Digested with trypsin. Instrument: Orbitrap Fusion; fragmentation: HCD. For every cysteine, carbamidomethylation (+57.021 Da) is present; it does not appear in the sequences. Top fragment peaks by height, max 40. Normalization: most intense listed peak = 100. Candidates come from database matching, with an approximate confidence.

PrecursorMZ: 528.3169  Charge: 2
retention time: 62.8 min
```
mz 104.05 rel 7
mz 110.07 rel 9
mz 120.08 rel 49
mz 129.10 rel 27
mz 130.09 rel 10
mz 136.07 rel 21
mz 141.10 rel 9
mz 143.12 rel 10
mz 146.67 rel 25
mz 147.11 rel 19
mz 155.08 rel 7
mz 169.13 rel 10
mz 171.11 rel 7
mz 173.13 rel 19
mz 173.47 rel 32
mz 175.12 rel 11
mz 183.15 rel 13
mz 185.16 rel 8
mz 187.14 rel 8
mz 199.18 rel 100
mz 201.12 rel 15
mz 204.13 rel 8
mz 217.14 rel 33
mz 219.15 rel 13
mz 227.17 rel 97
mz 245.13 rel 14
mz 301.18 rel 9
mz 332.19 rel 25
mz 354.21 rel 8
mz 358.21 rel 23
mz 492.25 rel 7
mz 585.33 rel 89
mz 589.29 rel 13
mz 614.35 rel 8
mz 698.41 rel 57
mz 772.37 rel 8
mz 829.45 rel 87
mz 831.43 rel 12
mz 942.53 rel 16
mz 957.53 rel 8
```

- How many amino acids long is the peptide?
  Length: 11 residues.

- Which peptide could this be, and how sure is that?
  ILMIGPVGAGK (prob. 99%)

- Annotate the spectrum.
  104.05 [imm(M)]; 129.10 [y1-H2O]; 130.09 [y1-NH3]; 143.12 [internal IG-CO]; 147.11 [y1]; 155.08 [internal GP]; 171.11 [internal IG]; 199.18 [a2]; 204.13 [y2]; 217.14 [internal LM-CO]; 227.17 [b2]; 245.13 [internal LM]; 332.19 [y4]; 358.21 [b3]; 585.33 [y7]; 698.41 [y8]; 829.45 [y9]; 942.53 [y10]

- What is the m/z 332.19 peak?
  The ion observed at m/z 332.19 is y4. It represents the last 4 residues (GAGK), charge 1+.

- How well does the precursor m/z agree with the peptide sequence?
  Calc. m/z 528.3177, error -1.6 ppm.

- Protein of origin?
  Interferon-induced protein 44-like (H4Q32_000404, A0ABQ8LIK3), residues 198 to 208; it is shared, with other genes numbering 21.